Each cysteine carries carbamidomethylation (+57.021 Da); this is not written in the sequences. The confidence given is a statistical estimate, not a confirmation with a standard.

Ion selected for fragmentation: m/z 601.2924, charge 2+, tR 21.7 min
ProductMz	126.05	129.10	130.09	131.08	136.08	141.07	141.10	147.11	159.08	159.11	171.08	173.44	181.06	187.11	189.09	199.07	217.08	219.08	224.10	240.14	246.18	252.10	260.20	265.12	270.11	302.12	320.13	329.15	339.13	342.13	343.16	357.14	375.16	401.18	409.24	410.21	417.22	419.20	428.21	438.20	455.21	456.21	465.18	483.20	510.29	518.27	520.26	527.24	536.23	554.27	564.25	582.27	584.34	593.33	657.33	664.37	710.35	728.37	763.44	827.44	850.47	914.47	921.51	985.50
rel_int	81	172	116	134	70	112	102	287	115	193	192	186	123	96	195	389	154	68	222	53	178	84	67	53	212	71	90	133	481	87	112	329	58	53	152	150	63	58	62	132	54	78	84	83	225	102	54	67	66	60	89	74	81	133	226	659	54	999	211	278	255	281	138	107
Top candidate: ESASVAM(ox)TYVK
Posterior probability: 0.99
PTMs: oxidation on M7
Calculated monoisotopic mass: 1200.5696 Da
Precursor mass error: +0.5 ppm
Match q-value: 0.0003
Protein match: Lon protease (lon, Q8RHK0)
Position in protein: 630-640
Taxon: Fusobacterium nucleatum
Order not shown by the fragments: E1-S2
Interpreted peaks: 129.10 is y1-H2O; 130.09 is y1-NH3; 131.08 is internal SA-CO; 136.08 is immonium Y; 141.07 is internal SA-H2O; 147.11 is y1; 159.08 is internal SA; 159.11 is internal SV-CO; 187.11 is internal SV; 189.09 is a2; 199.07 is b2-H2O; 217.08 is b2; 219.08 is internal AM(ox); 246.18 is y2; 265.12 is internal TY; 270.11 is b3-H2O; 320.13 is internal AM(ox)T; 357.14 is b4-H2O; 409.24 is y3; 419.20 is internal VAM(ox)T; 456.21 is b5-H2O; 510.29 is y4; 593.33 is y5-CH4SO; 657.33 is y5; 664.37 is y6-CH4SO; 710.35 is y6-H2O; 728.37 is y6; 763.44 is y7-CH4SO; 827.44 is y7; 850.47 is y8-CH4SO; 914.47 is y8; 921.51 is y9-CH4SO; 985.50 is y9

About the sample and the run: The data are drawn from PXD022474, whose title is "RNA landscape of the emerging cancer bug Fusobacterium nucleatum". Sample from Fusobacterium nucleatum subsp. nucleatum ATCC 23726. Sample details: strain: ATCC 23726. Peptides were produced with trypsin as the protease. Instrument = Orbitrap Fusion; fragmentation = HCD.